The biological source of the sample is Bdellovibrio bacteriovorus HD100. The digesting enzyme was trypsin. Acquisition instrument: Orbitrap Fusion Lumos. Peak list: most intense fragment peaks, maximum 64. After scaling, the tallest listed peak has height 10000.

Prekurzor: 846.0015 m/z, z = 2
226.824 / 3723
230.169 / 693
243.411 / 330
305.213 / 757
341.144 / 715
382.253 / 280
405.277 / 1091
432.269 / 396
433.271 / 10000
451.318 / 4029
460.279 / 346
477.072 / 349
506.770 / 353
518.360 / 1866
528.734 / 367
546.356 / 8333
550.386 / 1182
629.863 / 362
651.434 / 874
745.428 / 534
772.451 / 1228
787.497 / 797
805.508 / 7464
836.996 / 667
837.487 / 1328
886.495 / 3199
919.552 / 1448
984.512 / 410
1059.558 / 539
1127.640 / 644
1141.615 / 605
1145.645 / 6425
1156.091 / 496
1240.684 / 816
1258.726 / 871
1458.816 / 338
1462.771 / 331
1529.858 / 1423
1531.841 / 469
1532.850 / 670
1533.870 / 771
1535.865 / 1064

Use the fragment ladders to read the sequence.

Precursor m/z 846.0015, charge 2+, neutral mass 1689.988 Da.

Reading from the C-terminal end, the y series starts at water plus a proton (19.018):
y1 451.318: +432.300 = K(+304.21)
y2 550.386: +99.068 = V
y3 651.434: +101.048 = T
y5 805.508: +154.074 = a gap that fits G + P (order open)
y6 919.552: +114.044 = N
y8 1145.645: +226.093 = a gap that fits E + P (order open)
y9 1258.726: +113.081 = L/I
Going from the last y ion to the whole peptide (MH+): 432.27 = Q with the terminal +304.21

The b ladder begins at 1.007 (a proton) and is read from the N-terminus:
b1 433.271: +432.264 = Q with the terminal +304.21
b2 546.356: +113.085 = L/I
b4 772.451: +226.095 = a gap that fits E + P (order open)
b5 886.495: +114.044 = N
b 1141.615: +255.120 = residues not identified by this step
b 1240.684: +99.069 = V
Gap between the last b ion and the whole peptide (MH+, less water): 432.30 = K(+304.21)

The steps fix [TMTpro]-QL[gap 226.095]N[gap 154.074]TVK[TMTpro], where a mass stands for residues that they leave open. Read L as L or I.

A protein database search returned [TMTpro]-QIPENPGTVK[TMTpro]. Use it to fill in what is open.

226.095: PE, 226.095 by calculation
154.074: PG, 154.074 by calculation
The whole peptide comes to 1689.991 Da, against 1689.988 measured.

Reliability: very high
Fragment matches: intact tag = 305.213 | internal-PEN = 341.144 | a1 = 405.277 | b1 = 433.271 | y1 = 451.318 | y6^2 = 460.279 | a2 = 518.360 | b2 = 546.356 | y2 = 550.386 | y9^2 = 629.863 | y3 = 651.434 | b4 = 772.451 | y5-18 = 787.497 | y5 = 805.508 | precursor-18^2 = 836.996 | precursor-17^2 = 837.487 | b5 = 886.495 | y6 = 919.552 | y8-18 = 1127.640 | b8 = 1141.615 | y8 = 1145.645 | b9 = 1240.684 | y9 = 1258.726